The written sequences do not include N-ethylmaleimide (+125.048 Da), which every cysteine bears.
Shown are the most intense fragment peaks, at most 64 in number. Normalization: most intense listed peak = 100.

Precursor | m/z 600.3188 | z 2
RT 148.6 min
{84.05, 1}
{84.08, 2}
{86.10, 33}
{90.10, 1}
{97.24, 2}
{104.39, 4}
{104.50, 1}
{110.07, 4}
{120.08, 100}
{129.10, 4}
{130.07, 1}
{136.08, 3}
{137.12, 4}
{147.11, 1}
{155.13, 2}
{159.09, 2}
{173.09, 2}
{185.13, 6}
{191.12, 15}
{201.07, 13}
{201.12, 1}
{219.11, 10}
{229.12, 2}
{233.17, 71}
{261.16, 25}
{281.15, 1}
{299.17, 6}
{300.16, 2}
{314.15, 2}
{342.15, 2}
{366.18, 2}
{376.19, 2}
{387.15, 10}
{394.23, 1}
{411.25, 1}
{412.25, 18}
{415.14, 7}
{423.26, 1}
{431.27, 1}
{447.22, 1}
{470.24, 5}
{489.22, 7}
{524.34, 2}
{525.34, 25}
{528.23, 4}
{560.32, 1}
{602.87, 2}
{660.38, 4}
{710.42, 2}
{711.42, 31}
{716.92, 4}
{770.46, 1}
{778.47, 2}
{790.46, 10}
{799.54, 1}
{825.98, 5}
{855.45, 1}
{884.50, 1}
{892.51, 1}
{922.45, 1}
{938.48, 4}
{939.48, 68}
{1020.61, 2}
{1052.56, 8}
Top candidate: FLCWLLNR(+10) (near certain, 99%)
Chemical formula: C51[13C]6H84N10[15N]4O12S | Monoisotopic mass: 1198.6197 Da | Precursor error: +2.8 ppm | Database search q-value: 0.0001 | Protein's organism: Drosophila melanogaster | Measured neutral mass: 1198.623 Da | Order not fixed by the main ion series: none
Assignments:
{84.05, 1} unassigned
{84.08, 2} unassigned
{86.10, 33} L/I immonium
{90.10, 1} unassigned
{97.24, 2} unassigned
{104.39, 4} unassigned
{104.50, 1} unassigned
{110.07, 4} unassigned
{120.08, 100} F immonium
{129.10, 4} unassigned
{130.07, 1} unassigned
{136.08, 3} unassigned
{137.12, 4} unassigned
{147.11, 1} unassigned
{155.13, 2} unassigned
{159.09, 2} W immonium
{173.09, 2} unassigned
{185.13, 6} y1
{191.12, 15} unassigned
{201.07, 13} unassigned
{201.12, 1} unassigned
{219.11, 10} unassigned
{229.12, 2} unassigned
{233.17, 71} a2
{261.16, 25} b2
{281.15, 1} unassigned
{299.17, 6} y2
{300.16, 2} unassigned
{314.15, 2} internal LC-CO
{342.15, 2} internal LC
{366.18, 2} unassigned
{376.19, 2} unassigned
{387.15, 10} internal CW-CO
{394.23, 1} unassigned
{411.25, 1} unassigned
{412.25, 18} y3
{415.14, 7} internal CW
{423.26, 1} unassigned
{431.27, 1} unassigned
{447.22, 1} unassigned
{470.24, 5} y6++
{489.22, 7} b3
{524.34, 2} unassigned
{525.34, 25} y4
{528.23, 4} internal LCW
{560.32, 1} unassigned
{602.87, 2} unassigned
{660.38, 4} unassigned
{710.42, 2} unassigned
{711.42, 31} y5
{716.92, 4} unassigned
{770.46, 1} unassigned
{778.47, 2} unassigned
{790.46, 10} unassigned
{799.54, 1} unassigned
{825.98, 5} unassigned
{855.45, 1} unassigned
{884.50, 1} unassigned
{892.51, 1} unassigned
{922.45, 1} y6-NH3
{938.48, 4} unassigned
{939.48, 68} y6
{1020.61, 2} unassigned
{1052.56, 8} y7

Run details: Biological source: Drosophila melanogaster. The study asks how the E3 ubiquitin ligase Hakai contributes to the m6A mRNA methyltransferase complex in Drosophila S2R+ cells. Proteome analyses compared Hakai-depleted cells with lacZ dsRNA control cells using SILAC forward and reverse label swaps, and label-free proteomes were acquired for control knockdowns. The sample: strain: S2R+; material: cells; silac mix: Hakai knockdown (heavy) vs lacZ control knockdown (light), forward. Digestion was done with trypsin. Spectra from Q Exactive Plus, fragmentation method HCD.